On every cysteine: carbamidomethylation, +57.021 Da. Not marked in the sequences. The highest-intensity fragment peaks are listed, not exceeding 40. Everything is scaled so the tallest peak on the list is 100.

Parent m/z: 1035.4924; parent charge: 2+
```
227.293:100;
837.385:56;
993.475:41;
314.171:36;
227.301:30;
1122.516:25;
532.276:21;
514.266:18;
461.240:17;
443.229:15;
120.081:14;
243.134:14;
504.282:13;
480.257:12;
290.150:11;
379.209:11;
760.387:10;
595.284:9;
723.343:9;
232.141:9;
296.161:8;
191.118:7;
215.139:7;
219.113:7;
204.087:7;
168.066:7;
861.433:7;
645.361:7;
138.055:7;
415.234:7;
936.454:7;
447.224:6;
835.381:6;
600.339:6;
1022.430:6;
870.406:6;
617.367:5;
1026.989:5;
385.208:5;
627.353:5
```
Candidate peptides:
* ELAFALDTSEGVNQDTFGR (very high, 99%)
PTMs: none; Elemental formula: C89H136N24O33; Precursor mass error: +0.0 ppm; Explained intensity: 70%; Species: Homo sapiens; Observed mass: 2068.970 Da; Order not shown by the fragments: E1-L2, G18-R19
Peak assignments: 120.081 [immonium F], 191.118 [internal AF-CO], 215.139 [a2], 219.113 [internal AF], 232.141 [y2], 243.134 [b2], 290.150 [internal AFA], 296.161 [b3-H2O], 314.171 [b3], 379.209 [y3], 443.229 [b4-H2O], 447.224 [internal FALD], 461.240 [b4], 480.257 [y4], 504.282 [a5], 514.266 [b5-H2O], 532.276 [b5], 595.284 [y5], 617.367 [a6], 627.353 [b6-H2O], 645.361 [b6], 723.343 [y6], 760.387 [b7], 837.385 [y7], 861.433 [b8], 870.406 [y16-NH3++], 936.454 [y8], 993.475 [y9], 1026.989 [precursor-NH3++], 1122.516 [y10]

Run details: Source organism: Homo sapiens. Proteolysis: trypsin. The measurements used Orbitrap Exploris 480 as the mass spectrometer and HCD for fragmentation.